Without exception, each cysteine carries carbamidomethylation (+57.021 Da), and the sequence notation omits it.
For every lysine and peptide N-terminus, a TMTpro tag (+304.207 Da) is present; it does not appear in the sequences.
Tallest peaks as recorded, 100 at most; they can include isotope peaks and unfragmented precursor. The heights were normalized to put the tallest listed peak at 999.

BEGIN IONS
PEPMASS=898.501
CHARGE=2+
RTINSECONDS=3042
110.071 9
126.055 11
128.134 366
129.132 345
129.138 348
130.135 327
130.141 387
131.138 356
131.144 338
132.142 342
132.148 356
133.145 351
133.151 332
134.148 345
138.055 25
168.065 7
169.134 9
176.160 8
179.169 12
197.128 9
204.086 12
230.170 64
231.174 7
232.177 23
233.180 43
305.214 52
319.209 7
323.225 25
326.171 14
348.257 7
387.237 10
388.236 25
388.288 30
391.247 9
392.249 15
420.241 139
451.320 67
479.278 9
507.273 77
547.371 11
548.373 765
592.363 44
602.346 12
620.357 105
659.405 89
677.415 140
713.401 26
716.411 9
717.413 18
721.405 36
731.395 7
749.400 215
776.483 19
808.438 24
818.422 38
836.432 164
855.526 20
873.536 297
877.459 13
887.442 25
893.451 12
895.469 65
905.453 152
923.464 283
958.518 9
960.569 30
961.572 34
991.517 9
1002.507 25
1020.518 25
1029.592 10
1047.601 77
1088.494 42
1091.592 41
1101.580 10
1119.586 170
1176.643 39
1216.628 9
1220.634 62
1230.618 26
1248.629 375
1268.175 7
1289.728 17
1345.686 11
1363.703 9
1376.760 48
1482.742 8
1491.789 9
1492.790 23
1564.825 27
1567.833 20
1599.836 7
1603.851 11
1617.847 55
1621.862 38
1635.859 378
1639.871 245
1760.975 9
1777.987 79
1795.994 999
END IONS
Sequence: DSLESSPVEPK (confidence 99%)
Chemical formula: C66[13C]14H132N14[15N]4O27
Explained intensity: 86%
Bond coverage: 10 of 10
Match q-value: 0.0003
Neutral mass: 1794.987 Da
Peak identities: 128.134: tag reporter; 129.132: tag reporter; 129.138: tag reporter; 130.135: tag reporter; 130.141: tag reporter; 131.138: tag reporter; 131.144: tag reporter; 132.142: tag reporter; 132.148: tag reporter; 133.145: tag reporter; 133.151: tag reporter; 134.148: tag reporter; 169.134: internal PV-CO; 197.128: internal PV; 305.214: tag ion; 326.171: internal PVE; 392.249: a1; 420.241: b1; 451.320: y1; 479.278: a2; 507.273: b2; 548.373: y2; 592.363: a3; 602.346: b3-H2O; 620.357: b3; 659.405: y3-H2O; 677.415: y3; 721.405: a4; 731.395: b4-H2O; 749.400: b4; 776.483: y4; 808.438: a5; 818.422: b5-H2O; 836.432: b5; 855.526: y5-H2O; 873.536: y5; 895.469: a6; 905.453: b6-H2O; 923.464: b6; 960.569: y6; 961.572: y6 iso1; 1002.507: b7-H2O; 1020.518: b7; 1029.592: y7-H2O; 1047.601: y7; 1091.592: a8; 1101.580: b8-H2O; 1119.586: b8; 1176.643: y8; 1220.634: a9; 1230.618: b9-H2O; 1248.629: b9; 1289.728: y9; 1345.686: b10; 1376.760: y10; 1795.994: parent

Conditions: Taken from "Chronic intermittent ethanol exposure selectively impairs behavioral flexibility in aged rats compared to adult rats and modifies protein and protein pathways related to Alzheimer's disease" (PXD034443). Taxonomy: Rattus norvegicus. Sample details: material: hippocampus; time: aged (70 weeks old at start); tmt mix: ethanol gavage and water gavage rats; fraction: 15. The proteins underwent trypsin digestion. MS used: Q Exactive HF.